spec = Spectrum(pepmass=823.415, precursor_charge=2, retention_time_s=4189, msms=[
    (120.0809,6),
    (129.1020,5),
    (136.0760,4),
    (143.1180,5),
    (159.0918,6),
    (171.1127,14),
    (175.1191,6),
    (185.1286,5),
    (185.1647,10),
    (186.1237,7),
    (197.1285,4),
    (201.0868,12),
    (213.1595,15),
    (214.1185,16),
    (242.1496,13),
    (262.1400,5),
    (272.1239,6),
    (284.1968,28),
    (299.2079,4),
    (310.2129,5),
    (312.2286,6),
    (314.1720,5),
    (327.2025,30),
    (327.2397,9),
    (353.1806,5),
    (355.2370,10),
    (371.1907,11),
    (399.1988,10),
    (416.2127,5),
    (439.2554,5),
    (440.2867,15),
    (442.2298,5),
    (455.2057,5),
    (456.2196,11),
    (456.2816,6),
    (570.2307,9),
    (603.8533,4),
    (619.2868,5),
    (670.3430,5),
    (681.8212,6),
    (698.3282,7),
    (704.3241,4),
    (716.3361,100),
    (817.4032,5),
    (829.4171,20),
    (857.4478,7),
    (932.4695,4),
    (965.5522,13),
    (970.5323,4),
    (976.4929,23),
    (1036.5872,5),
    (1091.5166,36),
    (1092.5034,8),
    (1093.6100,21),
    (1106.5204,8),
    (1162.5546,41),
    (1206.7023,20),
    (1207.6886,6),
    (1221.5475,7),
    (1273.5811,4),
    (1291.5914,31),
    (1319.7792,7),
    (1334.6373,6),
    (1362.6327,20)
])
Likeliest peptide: LGLAEADFLPYGHDK
Confidence: secure
Mods: none
Formula: C76H112N18O23
Calculated mass: 1644.8148 Da
Matched intensity: 64%
Cleavages seen: 12 of 14
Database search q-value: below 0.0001
Protein match: Formate--tetrahydrofolate ligase (fhs1, A1B1M8)
Position in protein: 23-37
Protein's organism: Paracoccus denitrificans
Precursor neutral mass: 1644.815 Da
Order not fixed by the main ion series: L1-G2, D14-K15
Fragment matches:
| m/z | ion |
|---|---|
| 716.3361 | y6 |
| 1162.5546 | y10 |
| 1091.5166 | y9 |
| 1291.5914 | y11 |
| 284.1968 | b3 |
| 976.4929 | y8 |
| 829.4171 | y7 |
| 1362.6327 | y12 |
| 171.1127 | b2 |
| 242.1496 | internal GLA |
| 201.0868 | internal AE |
| 456.2196 | y4 |
| 371.1907 | internal GLAE |
| 399.1988 | y3 |
| 355.2370 | b4 |
| 327.2397 | a4 |
| 570.2307 | internal PYGHD |
| 698.3282 | y6-H2O |
| 120.0809 | Imm-F |
| 681.8212 | y12++ |
| 272.1239 | internal AEA |
| 670.3430 | b7 |
| 262.1400 | y2 |
| 314.1720 | internal LAE |
| 143.1180 | a2 |
| 817.4032 | b8 |
| 129.1020 | y1-H2O |
| 619.2868 | y5 |
| 185.1286 | internal LA |
| 455.2057 | internal PYGH |
| 1273.5811 | y11-H2O |
| 136.0760 | Imm-Y |

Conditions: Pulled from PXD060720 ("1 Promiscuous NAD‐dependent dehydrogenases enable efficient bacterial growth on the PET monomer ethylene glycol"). Organism(s): Paracoccus denitrificans SD1. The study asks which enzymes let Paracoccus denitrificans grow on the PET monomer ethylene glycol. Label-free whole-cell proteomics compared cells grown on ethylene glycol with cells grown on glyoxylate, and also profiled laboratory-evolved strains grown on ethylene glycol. The sample: material: cells. The protein sample was treated with trypsin for digestion. Mass spectrometer: Orbitrap Exploris 480. Fragmentation method: HCD.